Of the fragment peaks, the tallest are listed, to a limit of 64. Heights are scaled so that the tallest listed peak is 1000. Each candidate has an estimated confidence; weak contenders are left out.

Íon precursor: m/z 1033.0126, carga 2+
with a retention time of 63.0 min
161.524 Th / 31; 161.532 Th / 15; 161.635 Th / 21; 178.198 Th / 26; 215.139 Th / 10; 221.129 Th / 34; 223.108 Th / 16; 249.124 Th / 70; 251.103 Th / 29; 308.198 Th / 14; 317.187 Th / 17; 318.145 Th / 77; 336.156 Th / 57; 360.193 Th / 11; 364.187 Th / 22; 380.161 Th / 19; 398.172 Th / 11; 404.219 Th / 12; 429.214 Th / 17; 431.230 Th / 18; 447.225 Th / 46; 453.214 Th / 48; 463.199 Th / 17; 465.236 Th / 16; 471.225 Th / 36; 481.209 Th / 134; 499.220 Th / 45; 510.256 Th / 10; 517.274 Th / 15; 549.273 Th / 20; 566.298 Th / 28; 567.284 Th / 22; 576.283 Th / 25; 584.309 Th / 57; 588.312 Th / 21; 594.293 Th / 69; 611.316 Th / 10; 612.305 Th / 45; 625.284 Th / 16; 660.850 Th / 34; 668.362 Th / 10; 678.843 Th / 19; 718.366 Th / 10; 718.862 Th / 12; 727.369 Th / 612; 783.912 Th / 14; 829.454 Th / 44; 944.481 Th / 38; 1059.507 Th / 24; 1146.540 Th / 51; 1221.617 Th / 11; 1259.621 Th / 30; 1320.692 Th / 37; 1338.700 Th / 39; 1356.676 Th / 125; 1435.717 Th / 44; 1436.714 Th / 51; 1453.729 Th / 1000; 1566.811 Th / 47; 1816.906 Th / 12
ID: TFSYLPPLSDDQIARQVD
Match probability: 0.99
Mods: none; Bond coverage: 12 of 17; Neutral mass: 2064.011 Da
Marked peaks: 221.129 -> a2; 223.108 -> internal SY-CO; 249.124 -> b2; 251.103 -> internal SY; 308.198 -> internal LPP; 318.145 -> b3-H2O; 336.156 -> b3; 364.187 -> internal SYL; 380.161 -> internal FSY-H2O; 398.172 -> internal FSY; 471.225 -> a4; 481.209 -> b4-H2O; 499.220 -> b4; 510.256 -> internal PPLSD; 517.274 -> y4; 584.309 -> a5; 588.312 -> y5; 594.293 -> b5-H2O; 612.305 -> b5; 625.284 -> internal PPLSDD; 678.843 -> y12++; 718.366 -> y13-H2O++; 718.862 -> y13-NH3++; 727.369 -> y13++; 783.912 -> y14++; 829.454 -> y7; 944.481 -> y8; 1059.507 -> y9; 1146.540 -> y10; 1259.621 -> y11; 1356.676 -> y12; 1435.717 -> y13-H2O; 1436.714 -> y13-NH3; 1453.729 -> y13; 1566.811 -> y14; 1816.906 -> y16

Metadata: The sample originates from Physcomitrium patens. Peptidomic mass spectrometry of the moss Physcomitrella patens was used to validate translation of small open reading frames predicted in long non-coding RNAs. Measurement was carried out with no protease digestion. These are HCD spectra acquired on Q Exactive HF.